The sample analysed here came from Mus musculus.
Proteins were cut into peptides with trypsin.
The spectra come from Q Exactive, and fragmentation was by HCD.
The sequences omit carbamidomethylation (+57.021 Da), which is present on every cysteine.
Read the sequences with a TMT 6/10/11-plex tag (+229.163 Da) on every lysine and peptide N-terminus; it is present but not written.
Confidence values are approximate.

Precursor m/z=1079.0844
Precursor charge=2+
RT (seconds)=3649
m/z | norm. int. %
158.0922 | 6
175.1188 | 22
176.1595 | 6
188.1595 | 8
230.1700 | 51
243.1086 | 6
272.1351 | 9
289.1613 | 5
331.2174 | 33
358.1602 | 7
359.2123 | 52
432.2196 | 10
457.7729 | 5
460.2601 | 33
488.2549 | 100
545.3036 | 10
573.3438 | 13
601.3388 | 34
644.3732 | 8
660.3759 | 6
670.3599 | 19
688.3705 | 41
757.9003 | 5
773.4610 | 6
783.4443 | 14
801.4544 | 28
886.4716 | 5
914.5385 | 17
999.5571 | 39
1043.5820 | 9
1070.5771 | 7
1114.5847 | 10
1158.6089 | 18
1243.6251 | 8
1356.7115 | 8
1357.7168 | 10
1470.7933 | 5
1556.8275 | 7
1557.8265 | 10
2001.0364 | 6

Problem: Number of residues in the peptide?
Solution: 16 residues in total.

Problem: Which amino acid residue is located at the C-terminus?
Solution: Arginine, R.

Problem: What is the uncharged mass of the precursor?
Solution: In daltons, 2156.154, from (m/z − 1.00728) × 2.

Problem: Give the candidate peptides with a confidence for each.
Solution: EEISLLEDLNQVIE[Methyl]NR
Reliability: 90%

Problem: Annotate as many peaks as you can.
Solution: 158.09 -> y1-NH3; 175.12 -> y1; 230.17 -> whole tag; 243.11 -> internal NQ; 272.14 -> y2-NH3; 289.16 -> y2; 331.22 -> a1; 358.16 -> internal LED; 359.21 -> b1; 432.22 -> y3; 460.26 -> a2; 488.25 -> b2; 545.30 -> y4; 573.34 -> a3; 601.34 -> b3; 644.37 -> y5; 660.38 -> a4; 670.36 -> b4-H2O; 688.37 -> b4; 773.46 -> a5; 783.44 -> b5-H2O; 801.45 -> b5; 886.47 -> y7; 914.54 -> b6; 999.56 -> y8; 1043.58 -> b7; 1070.58 -> precursor-NH3^2+; 1114.58 -> y9; 1158.61 -> b8; 1243.63 -> y10; 1356.71 -> y11; 1357.72 -> y11 isotope; 1556.83 -> y13; 1557.83 -> y13 isotope

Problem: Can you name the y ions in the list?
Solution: y1, y2, y3, y4, y5, y7, y8, y9, y10, y11 and y13.

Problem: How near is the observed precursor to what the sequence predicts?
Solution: Taking 1079.0837 as the calculated m/z, the error equals +0.7 ppm.